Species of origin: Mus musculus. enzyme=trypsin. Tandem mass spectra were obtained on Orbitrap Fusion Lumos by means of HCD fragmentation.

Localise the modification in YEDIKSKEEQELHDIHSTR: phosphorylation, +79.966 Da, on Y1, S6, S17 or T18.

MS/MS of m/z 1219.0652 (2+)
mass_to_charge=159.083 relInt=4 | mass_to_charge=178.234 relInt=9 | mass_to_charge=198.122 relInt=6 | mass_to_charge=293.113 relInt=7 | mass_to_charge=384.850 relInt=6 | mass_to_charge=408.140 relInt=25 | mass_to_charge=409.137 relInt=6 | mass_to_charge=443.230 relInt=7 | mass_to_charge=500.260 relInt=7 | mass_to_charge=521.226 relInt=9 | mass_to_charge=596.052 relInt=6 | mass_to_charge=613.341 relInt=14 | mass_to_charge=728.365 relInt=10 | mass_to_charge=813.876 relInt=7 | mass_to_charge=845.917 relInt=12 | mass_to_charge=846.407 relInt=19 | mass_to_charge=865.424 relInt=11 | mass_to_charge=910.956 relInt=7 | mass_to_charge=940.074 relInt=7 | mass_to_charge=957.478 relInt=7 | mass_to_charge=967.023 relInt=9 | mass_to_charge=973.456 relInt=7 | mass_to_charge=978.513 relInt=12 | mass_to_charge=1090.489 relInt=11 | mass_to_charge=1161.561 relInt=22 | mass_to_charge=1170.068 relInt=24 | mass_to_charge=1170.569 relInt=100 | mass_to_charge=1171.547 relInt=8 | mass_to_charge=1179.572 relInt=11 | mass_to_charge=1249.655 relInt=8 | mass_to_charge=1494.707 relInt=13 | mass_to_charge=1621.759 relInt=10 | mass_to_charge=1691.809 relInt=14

When tested against b2 at 293.113, b3 at 408.140 and b4 at 521.226, the placement at S6 holds and the placement at Y1 does not. Checked against y5 at 613.341, y7 at 865.424 and y8 at 978.513: S6 fits, no fit for S17. ion(s): y5 at 613.341, y7 at 865.424 and y8 at 978.513 | fits: S6 | does not fit: T18. S6 is the modified position, so the peptide reads YEDIKS(ph)KEEQELHDIHSTR.

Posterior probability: 90%
Ions assigned:
408.140	b3
1170.068	parent-H3PO4^2
613.341	y5
845.917	y14-H3PO4^2
978.513	y8
865.424	y7
728.365	y6
521.226	b4
500.260	y4
293.113	b2